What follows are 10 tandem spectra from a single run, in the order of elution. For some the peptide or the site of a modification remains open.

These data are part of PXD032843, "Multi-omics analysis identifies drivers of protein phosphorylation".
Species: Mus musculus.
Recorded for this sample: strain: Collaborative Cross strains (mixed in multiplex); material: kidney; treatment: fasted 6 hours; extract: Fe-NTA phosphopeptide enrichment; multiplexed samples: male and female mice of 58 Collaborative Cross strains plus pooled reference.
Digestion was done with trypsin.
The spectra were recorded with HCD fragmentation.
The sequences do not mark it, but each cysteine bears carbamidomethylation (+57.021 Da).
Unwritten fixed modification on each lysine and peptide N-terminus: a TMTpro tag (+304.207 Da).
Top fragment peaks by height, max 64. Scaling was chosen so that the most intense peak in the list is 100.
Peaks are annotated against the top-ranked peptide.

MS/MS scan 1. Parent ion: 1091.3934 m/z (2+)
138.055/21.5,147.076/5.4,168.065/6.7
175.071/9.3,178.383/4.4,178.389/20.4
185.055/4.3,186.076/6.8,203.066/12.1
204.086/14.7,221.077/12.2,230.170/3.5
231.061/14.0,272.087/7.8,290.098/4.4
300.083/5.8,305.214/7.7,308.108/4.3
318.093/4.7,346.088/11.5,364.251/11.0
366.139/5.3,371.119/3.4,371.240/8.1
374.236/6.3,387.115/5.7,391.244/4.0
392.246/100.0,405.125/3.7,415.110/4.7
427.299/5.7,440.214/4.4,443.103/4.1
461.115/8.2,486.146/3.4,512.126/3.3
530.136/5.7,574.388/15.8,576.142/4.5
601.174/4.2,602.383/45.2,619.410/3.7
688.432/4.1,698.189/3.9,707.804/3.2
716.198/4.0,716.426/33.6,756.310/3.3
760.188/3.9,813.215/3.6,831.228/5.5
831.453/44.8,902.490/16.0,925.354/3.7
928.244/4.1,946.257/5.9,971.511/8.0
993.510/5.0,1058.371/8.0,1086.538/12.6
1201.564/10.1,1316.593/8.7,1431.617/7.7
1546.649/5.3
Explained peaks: 221.08 -> y2 +SD; 308.11 -> y3 +S; 392.25 -> b1 +S; 602.38 -> b3 +PL; 716.43 -> b4 +N; 831.45 -> b5 +D; 902.49 -> b6 +A; 203.07 -> y2-18; 290.10 -> y3-18; 405.13 -> y4-18; 971.51 -> b7-98; 1086.54 -> b8-98; 1201.56 -> b9-98; 1316.59 -> b10-98; 1431.62 -> b11-98; 1546.65 -> b12-98; 364.25 -> a1; 574.39 -> a3; 688.43 -> a4; 147.08 -> internal-SS-28; 175.07 -> internal-SS; 231.06 -> internal-DD; 300.08 -> internal-DDS-18; 318.09 -> internal-DDS; 346.09 -> internal-DDD; 440.21 -> internal-PLND; 461.12 -> internal-DDDD; 305.21 -> tag ion
Rank 1: SPLNDAS[Phospho]DDDDDDDSSD, 0.99
Molecular formula: C74[13C]7H122N19[15N]2O47P | Mass error: +0.3 ppm | Bonds covered: 7 of 16 | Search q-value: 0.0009

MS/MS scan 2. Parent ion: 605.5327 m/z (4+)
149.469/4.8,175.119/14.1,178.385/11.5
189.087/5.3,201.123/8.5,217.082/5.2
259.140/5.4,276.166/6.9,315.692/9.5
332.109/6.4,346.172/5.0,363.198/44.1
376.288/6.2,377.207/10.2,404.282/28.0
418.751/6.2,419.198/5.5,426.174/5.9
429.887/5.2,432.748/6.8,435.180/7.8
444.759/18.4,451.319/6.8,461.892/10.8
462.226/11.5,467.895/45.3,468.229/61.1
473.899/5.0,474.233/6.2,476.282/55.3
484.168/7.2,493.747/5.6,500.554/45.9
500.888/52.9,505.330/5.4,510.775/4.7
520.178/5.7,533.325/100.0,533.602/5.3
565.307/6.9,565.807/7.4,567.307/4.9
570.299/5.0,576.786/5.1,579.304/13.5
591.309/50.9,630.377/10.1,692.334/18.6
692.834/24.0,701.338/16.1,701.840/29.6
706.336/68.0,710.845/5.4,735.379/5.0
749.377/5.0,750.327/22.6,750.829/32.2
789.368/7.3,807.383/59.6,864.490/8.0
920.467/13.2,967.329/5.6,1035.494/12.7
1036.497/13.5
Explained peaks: 175.12 -> y1 +R; 276.17 -> y2 +T; 363.20 -> y3 +S; 476.28 -> y4 +L; 591.31 -> y5 +D; 706.34 -> y6 +D; 807.38 -> y7 +T; 920.47 -> y8 +L; 1035.49 -> y9 +D; 404.28 -> b1 +V; 533.33 -> b2 +E; 630.38 -> b3 +P; 864.49 -> b5 +PH; 432.75 -> b5^2; 419.20 -> b8^3 +SS[Phospho]H; 750.33 -> b10^2 +ED; 500.55 -> b10^3; 259.14 -> y2-17; 346.17 -> y3-17; 789.37 -> y7-18; 510.78 -> b7-98^2; 579.30 -> b8-98^2; 701.34 -> b10-98^2; 376.29 -> a1; 505.33 -> a2; 189.09 -> internal-ST; 201.12 -> internal-LS; 217.08 -> internal-TD; 332.11 -> internal-TDD; 500.89 -> b10^3 13C; 750.83 -> b10^2 13C; 1036.50 -> y9 13C
Rank 1: VEPPHSS[Phospho]HEDLTDDLSTR, 0.50 or VEPPHS[Phospho]SHEDLTDDLSTR, 0.45

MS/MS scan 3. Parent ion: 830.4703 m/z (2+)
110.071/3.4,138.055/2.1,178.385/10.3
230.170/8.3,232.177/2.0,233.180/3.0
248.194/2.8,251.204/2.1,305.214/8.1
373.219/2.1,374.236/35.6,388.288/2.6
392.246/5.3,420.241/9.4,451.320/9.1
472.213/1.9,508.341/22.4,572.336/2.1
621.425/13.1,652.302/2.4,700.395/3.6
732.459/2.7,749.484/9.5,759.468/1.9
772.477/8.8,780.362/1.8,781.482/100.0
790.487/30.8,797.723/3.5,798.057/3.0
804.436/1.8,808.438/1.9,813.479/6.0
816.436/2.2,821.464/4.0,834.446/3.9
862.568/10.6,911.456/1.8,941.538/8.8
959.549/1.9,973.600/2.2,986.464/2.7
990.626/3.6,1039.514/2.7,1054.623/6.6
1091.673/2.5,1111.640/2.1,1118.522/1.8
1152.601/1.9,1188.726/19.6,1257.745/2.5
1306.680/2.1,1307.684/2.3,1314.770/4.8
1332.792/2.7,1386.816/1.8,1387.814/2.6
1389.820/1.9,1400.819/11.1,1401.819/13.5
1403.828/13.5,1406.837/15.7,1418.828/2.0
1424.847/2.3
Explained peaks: 451.32 -> y1 +K; 508.34 -> y2 +G; 621.43 -> y3 +L; 749.48 -> y4 +Q; 862.57 -> y5 +L; 990.63 -> y6 +Q; 1091.67 -> y7 +T; 1188.73 -> y8 +P; 472.21 -> b1 +S[Phospho]; 911.46 -> b5; 1039.51 -> b6 +Q; 1152.60 -> b7 +L; 732.46 -> y4-17; 973.60 -> y6-17; 572.34 -> b3-98; 652.30 -> b3-18; 700.40 -> b4-98; 780.36 -> b4-18; 813.48 -> b5-98; 941.54 -> b6-98; 1054.62 -> b7-98; 1111.64 -> b8-98; 781.48 -> p-98^2; 821.46 -> p-18^2; 305.21 -> tag ion
Rank 1: S[Phospho]PTQLQLGK, 0.99
Molecular formula: C58[13C]14H125N14[15N]4O23P | Mass error: +0.4 ppm | Bonds covered: 8 of 8 | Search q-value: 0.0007

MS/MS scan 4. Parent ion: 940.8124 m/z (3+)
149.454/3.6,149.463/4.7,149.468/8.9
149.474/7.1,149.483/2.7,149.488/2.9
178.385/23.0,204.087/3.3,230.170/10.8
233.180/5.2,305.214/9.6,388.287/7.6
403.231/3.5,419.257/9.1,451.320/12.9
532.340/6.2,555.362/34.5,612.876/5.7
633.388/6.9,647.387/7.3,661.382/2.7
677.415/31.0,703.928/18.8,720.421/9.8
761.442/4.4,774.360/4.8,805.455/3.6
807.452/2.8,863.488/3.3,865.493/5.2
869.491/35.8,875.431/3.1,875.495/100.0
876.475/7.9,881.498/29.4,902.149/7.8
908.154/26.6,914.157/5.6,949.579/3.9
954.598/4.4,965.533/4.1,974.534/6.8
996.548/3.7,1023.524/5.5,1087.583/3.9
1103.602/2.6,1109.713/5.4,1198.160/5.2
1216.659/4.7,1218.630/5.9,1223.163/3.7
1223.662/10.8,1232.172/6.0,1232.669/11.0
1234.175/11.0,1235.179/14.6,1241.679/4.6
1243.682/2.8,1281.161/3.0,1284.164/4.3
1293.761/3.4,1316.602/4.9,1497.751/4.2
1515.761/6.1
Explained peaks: 451.32 -> y1 +K; 677.42 -> y3 +PE; 1109.71 -> y4 +K; 555.36 -> y4^2; 612.88 -> y5^2 +D; 419.26 -> b1 +N; 532.34 -> b2 +L; 633.39 -> b3 +T; 720.42 -> b4 +S; 807.45 -> b5 +S; 1316.60 -> b9; 1293.76 -> y6-98; 647.39 -> y6-98^2; 703.93 -> y7-98^2; 761.44 -> y8-98^2; 876.48 -> b6-98; 1103.60 -> b8-98; 1218.63 -> b9-98; 1023.52 -> b13-98^2; 908.15 -> p-98^3; 305.21 -> tag ion
Rank 1: NLTSSS[Phospho]LNDIS[Phospho]DKPEK, 0.90 or NLTSS[Phospho]SLNDIS[Phospho]DKPEK, 0.10
Molecular formula: C96[13C]21H199N23[15N]6O45P2 | Mass error: -0.8 ppm | Bonds covered: 10 of 15

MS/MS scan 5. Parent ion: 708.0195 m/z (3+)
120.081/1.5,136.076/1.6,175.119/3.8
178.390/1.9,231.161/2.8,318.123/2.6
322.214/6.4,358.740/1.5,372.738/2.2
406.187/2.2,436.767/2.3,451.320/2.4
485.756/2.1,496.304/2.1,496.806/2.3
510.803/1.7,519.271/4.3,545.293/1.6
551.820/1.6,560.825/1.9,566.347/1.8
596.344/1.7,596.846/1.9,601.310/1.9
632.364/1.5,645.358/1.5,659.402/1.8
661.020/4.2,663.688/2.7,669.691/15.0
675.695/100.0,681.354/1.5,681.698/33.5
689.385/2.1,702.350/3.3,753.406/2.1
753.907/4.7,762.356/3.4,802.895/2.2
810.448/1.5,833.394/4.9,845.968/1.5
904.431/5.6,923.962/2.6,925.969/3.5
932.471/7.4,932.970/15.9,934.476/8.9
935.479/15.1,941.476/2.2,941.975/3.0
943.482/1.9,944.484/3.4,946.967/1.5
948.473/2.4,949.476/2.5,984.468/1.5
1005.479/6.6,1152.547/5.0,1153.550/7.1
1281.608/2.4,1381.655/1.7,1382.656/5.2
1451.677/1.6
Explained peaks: 175.12 -> y1 +R; 406.19 -> y3 +AC; 519.27 -> y4 +L; 762.36 -> y6 +NE; 833.39 -> y7 +A; 904.43 -> y8 +A; 1005.48 -> y9 +T; 1152.55 -> y10 +F; 1381.66 -> y12 +TQ; 231.16 -> b1^2 +R; 485.76 -> b5^2; 318.12 -> y2-17; 322.21 -> b3-98^2; 372.74 -> b4-98^2; 436.77 -> b5-98^2; 560.83 -> b7-98^2; 596.34 -> b8-98^2; 753.41 -> b11-98^2; 702.35 -> p-17^3; 120.08 -> imm(F); 596.85 -> b8-98^2 13C; 1153.55 -> y10 13C
Rank 1: RLS[Phospho]TQFTAANELACR, 0.98
Molecular formula: C80[13C]7H146N25[15N]2O30PS | Mass error: +0.2 ppm | Bonds covered: 10 of 14

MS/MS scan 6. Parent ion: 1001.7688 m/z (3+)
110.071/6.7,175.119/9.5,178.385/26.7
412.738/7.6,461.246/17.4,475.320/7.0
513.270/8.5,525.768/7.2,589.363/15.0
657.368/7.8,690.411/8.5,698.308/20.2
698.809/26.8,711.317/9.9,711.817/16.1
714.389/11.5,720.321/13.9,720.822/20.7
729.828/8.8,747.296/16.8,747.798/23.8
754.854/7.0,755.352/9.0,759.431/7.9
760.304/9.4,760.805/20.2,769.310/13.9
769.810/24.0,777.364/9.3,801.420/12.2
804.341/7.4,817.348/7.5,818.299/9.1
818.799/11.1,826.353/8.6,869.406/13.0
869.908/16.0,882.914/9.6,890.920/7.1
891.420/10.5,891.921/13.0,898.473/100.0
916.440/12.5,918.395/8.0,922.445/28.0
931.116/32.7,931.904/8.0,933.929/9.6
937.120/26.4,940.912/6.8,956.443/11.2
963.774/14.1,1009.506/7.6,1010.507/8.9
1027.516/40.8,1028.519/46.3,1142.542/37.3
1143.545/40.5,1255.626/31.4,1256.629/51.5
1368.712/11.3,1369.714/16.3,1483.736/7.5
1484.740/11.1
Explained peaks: 175.12 -> y1 +R; 461.25 -> y4 +GTQ; 657.37 -> y6 +PV; 714.39 -> y7 +G; 801.42 -> y8 +S; 898.47 -> y9 +P; 1027.52 -> y10 +E; 1142.54 -> y11 +D; 1255.63 -> y12 +L; 1368.71 -> y13 +I; 1483.74 -> y14 +D; 475.32 -> b2 +GL; 589.36 -> b3 +N; 690.41 -> b4 +T; 818.30 -> b11^2; 1009.51 -> y10-18; 759.43 -> b5-98; 513.27 -> b7-98^2; 769.31 -> b11-98^2; 110.07 -> imm(H); 769.81 -> b11-98^2 13C; 818.80 -> b11^2 13C; 1010.51 -> y10-18 13C; 1028.52 -> y10 13C; 1143.55 -> y11 13C; 1369.71 -> y13 13C; 1484.74 -> y14 13C
Rank 1: GLNTS[Phospho]HES[Phospho]DDDILDEPSGPVGTQR, 0.95
Molecular formula: C111[13C]7H190N32[15N]2O53P2 | Mass error: -0.8 ppm | Bonds covered: 14 of 23

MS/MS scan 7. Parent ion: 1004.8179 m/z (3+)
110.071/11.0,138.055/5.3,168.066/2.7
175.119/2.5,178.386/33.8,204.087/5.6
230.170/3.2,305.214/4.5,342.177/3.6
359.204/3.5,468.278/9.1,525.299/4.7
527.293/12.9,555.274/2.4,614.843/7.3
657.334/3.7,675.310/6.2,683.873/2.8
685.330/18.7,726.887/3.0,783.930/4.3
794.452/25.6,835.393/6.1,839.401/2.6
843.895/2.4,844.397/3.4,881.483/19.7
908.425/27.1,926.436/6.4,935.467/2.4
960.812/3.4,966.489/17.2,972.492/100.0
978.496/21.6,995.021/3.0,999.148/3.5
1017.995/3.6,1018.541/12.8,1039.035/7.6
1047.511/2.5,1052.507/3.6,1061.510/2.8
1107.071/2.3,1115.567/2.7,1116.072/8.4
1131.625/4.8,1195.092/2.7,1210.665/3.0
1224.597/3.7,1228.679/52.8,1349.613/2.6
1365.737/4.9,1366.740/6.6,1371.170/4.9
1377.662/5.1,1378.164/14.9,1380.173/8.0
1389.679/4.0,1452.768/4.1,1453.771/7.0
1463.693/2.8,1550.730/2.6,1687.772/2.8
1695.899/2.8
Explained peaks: 175.12 -> y1 +R; 359.20 -> y3 +PS; 527.29 -> y5 +PA; 794.45 -> y8 +PGL; 881.48 -> y9 +S; 1018.54 -> y10 +H; 1131.63 -> y11 +L; 1228.68 -> y12 +P; 614.84 -> y12^2; 1365.74 -> y13 +H; 1452.77 -> y14 +S; 726.89 -> y14^2; 468.28 -> b1 +Y; 525.30 -> b2 +G; 685.33 -> b3 +C; 839.40 -> b5 +PG; 926.44 -> b6 +S; 342.18 -> y3-17; 1210.67 -> y12-18; 995.02 -> y19-98^2; 1115.57 -> y22-98^2; 908.43 -> b6-18; 1349.61 -> b10-98; 843.90 -> b13-98^2; 657.33 -> a3; 999.15 -> p-17^3; 110.07 -> imm(H); 305.21 -> tag ion; 844.40 -> b13-98^2 13C; 1366.74 -> y13 13C; 1453.77 -> y14 13C
Rank 1: YGCPGSPS[Phospho]QELSHPLHSPGLPAPSR, 0.90 or YGCPGS[Phospho]PSQELSHPLHSPGLPAPSR, 0.05
Molecular formula: C122[13C]7H200N35[15N]2O42PS | Mass error: +1.1 ppm | Bonds covered: 15 of 24 | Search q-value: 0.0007

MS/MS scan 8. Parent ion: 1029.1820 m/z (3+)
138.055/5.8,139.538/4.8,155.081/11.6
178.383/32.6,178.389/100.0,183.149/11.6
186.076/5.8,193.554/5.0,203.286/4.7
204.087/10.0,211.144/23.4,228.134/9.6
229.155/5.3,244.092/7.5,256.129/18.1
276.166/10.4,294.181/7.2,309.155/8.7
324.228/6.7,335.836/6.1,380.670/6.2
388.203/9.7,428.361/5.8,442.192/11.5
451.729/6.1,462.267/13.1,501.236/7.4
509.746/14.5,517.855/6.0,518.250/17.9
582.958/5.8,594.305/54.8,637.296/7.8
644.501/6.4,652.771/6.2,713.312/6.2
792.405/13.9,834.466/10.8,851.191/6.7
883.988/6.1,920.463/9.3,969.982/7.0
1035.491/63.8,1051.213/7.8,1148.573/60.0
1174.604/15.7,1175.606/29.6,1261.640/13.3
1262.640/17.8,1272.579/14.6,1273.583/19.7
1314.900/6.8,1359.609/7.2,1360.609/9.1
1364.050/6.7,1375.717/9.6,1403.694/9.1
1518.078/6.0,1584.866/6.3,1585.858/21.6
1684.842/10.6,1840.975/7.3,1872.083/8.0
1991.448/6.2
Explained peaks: 276.17 -> y2 +TR; 462.27 -> y4 +SV; 834.47 -> y8; 501.24 -> y9^2 +S[Phospho]; 1272.58 -> y12 +PSS; 1359.61 -> y13 +S; 594.31 -> b3 +SSD; 792.41 -> b5 +PT; 920.46 -> b6 +Q; 1035.49 -> b7 +D; 1148.57 -> b8 +L; 1403.69 -> b11 +PGT; 1174.60 -> y12-98; 1261.64 -> y13-98; 1584.87 -> y16-98; 1375.72 -> a11; 256.13 -> internal-PGT; 324.23 -> internal-PLL; 442.19 -> internal-DPTQ; 1262.64 -> y13-98 13C; 1273.58 -> y12 13C; 1360.61 -> y13 13C
Rank 1: SSDPTQDLPGTPLLSPSSS[Phospho]TSALSVTR, 0.40 or SSDPTQDLPGTPLLSPSS[Phospho]STSALSVTR, 0.35 or SSDPTQDLPGTPLLSPS[Phospho]SSTSALSVTR, 0.20

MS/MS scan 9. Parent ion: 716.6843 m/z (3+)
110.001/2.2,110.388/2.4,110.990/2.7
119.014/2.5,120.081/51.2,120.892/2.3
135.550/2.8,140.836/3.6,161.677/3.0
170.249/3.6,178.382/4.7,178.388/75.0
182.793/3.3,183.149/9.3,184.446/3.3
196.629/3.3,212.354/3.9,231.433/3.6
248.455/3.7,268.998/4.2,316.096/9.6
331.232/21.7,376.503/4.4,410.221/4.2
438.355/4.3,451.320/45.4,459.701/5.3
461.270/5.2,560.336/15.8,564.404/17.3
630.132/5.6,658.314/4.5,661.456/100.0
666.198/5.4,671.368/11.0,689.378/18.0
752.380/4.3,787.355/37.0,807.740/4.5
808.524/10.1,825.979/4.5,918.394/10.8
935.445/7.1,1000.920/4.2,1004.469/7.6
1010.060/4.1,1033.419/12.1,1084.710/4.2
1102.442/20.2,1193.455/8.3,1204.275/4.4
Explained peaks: 451.32 -> y1 +K; 564.40 -> y2 +L; 661.46 -> y3 +P; 331.23 -> y3^2; 808.52 -> y4 +F; 658.31 -> b3 +SS[Phospho]V; 787.36 -> b4 +E; 918.39 -> b5 +M; 1033.42 -> b6 +D; 1193.46 -> b7 +C; 461.27 -> b2-98; 560.34 -> b3-98; 689.38 -> b4-98; 935.45 -> b6-98; 120.08 -> imm(F)
Rank 1: SS[Phospho]VEMDCFFPLK, 0.70 or S[Phospho]SVEMDCFFPLK, 0.30

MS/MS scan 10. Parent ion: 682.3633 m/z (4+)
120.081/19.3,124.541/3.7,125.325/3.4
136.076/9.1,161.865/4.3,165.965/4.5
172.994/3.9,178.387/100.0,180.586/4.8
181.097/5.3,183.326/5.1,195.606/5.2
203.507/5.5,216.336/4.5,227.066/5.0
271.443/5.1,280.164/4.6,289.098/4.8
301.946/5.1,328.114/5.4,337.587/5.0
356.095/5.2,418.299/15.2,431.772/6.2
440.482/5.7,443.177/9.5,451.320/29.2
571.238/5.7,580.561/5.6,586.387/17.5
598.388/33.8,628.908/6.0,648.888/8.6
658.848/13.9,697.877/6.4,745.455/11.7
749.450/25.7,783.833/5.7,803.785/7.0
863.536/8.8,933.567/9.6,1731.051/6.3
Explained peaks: 451.32 -> y1 +K; 598.39 -> y2 +F; 745.46 -> y3 +F; 418.30 -> b1 +L; 586.39 -> b3 +PA; 749.45 -> b4 +Y; 933.57 -> b6 +LA; 443.18 -> internal-PTED; 571.24 -> internal-PTEDQ; 120.08 -> imm(F); 136.08 -> imm(Y)
Rank 1: LPAYLATS[Phospho]PIPTEDQFFK, 0.75 or LPAYLATSPIPT[Phospho]EDQFFK, 0.05 or LPAYLAT[Phospho]SPIPTEDQFFK, 0.05